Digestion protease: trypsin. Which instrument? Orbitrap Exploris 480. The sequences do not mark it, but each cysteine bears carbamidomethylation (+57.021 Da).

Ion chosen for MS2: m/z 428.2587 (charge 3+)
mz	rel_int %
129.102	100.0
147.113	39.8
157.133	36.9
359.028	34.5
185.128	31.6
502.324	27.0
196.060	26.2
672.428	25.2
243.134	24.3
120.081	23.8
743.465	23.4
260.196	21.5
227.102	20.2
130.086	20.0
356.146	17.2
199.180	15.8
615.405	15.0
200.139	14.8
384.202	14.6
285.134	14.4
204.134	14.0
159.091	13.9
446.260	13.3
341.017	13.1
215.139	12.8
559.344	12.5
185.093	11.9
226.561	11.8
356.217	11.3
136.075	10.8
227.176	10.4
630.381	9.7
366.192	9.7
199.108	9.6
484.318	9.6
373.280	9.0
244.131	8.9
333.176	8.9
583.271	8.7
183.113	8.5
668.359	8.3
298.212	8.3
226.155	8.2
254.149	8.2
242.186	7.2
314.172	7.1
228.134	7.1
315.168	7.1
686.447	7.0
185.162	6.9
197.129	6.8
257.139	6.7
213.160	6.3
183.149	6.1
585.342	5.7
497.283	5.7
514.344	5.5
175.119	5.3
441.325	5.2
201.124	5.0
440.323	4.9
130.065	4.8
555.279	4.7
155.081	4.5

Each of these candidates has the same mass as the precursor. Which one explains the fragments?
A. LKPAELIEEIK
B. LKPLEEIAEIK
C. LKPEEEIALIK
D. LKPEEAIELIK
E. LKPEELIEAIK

Best fit: D
Matched b and y ions by option: 4 for A, 4 for B, 6 for C, 9 for D and 5 for E.

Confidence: 0.99
Interpreted peaks:
147.113 y1
260.196 y2
373.280 y3
502.324 y4
615.405 y5
686.447 y6
585.342 y10²⁺
242.186 b2
668.359 b6
129.102 y1-H2O
130.086 y1-NH3